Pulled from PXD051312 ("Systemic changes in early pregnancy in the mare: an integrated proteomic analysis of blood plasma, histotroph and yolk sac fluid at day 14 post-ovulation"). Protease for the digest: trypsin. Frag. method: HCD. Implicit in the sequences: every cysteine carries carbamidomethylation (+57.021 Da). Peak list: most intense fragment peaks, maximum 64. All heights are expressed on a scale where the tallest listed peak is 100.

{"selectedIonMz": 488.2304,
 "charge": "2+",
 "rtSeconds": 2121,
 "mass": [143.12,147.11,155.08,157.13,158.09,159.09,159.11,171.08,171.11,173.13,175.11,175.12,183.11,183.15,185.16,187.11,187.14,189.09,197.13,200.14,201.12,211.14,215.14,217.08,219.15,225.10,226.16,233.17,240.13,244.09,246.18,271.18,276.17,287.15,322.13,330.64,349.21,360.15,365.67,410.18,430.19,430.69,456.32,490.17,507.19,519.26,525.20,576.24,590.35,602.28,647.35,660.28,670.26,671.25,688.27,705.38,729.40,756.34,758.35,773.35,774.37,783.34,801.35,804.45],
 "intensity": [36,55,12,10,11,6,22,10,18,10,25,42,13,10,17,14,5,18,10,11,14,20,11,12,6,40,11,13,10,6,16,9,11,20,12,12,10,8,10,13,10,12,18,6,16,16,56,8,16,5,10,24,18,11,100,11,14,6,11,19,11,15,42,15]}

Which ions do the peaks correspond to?
y2 175.11; b2 225.10; b4 410.18; b5 525.20; b6 688.27; b7 801.35; b5-H2O 507.19; b6-H2O 670.26; b6-NH3 671.25; b7-H2O 783.34; a6 660.28

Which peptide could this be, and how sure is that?
  SHGQDYLVG, 0.98

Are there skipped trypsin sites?
No missed cleavages.

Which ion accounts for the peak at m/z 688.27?
Assignment for m/z 688.27: b6, i.e. the first 6 residues (SHGQDY), charge 1+.

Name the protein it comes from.
Glutathione S-transferase (A0A9L0SD08), residues 142 to 150 (other genes whose proteins hold it: 7).